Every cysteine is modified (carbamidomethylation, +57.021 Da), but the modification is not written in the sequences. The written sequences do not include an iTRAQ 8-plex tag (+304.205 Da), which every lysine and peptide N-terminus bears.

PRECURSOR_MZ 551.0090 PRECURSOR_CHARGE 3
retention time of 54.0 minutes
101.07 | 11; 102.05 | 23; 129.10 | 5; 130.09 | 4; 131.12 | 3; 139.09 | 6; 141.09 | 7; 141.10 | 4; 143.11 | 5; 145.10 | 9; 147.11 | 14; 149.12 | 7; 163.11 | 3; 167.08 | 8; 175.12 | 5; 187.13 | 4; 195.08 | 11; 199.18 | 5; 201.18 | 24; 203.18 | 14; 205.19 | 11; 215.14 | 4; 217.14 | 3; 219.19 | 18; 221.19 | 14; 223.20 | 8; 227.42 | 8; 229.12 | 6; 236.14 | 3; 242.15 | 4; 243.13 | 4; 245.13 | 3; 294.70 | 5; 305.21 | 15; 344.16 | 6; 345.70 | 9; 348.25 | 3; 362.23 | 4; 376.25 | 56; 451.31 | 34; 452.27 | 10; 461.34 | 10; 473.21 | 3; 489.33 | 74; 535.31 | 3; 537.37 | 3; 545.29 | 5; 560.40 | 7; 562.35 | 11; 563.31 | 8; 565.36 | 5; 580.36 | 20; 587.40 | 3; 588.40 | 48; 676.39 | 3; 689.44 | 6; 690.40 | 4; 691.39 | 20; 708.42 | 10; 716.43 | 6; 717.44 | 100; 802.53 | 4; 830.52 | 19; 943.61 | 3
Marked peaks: y1 +K = 451.31 | y2 +E = 580.36 | y3 +Q = 708.42 | b1 +A = 376.25 | b2 +L = 489.33 | b3 +V = 588.40 | b4 +E = 717.44 | b5 +L = 830.52 | b6 +L = 943.61 | y2-18 = 562.35 | y3-18 = 690.40 | y3-17 = 691.39 | y3-18(2+) = 345.70 | a1 = 348.25 | a2 = 461.34 | a3 = 560.40 | a4 = 689.44 | a5 = 802.53 | int. VE = 229.12 | int. LQ = 242.15 | int. EL = 243.13 | imm Q = 101.07 | imm E = 102.05 | tag ion = 305.21
Ranking:
  ALVELLQEK: 99%
PTMs: only the fixed ones
Elemental formula: C61[13C]14H131N17[15N]2O21
Calculated monoisotopic mass: 1650.0177 Da
Mass error: -7.6 ppm
Explained intensity: 65%
Cleavages seen: 8 of 8
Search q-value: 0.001
From protein: Rho guanine nucleotide exchange factor 2 (ARHGEF2, A0A452F6X7)
Residues: 602-610
Taxon: Capra hircus
Measured neutral mass: 1650.005 Da
Residues the ladder does not order: none

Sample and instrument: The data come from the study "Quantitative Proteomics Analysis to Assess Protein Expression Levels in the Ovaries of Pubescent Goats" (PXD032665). Taxonomy: Capra hircus. Recorded for this sample: strain: Anhui white goat; material: ovary; itraq mix: prepubertal and pubertal ovaries. Protein digestion was performed with trypsin. Data acquired on Q Exactive HF.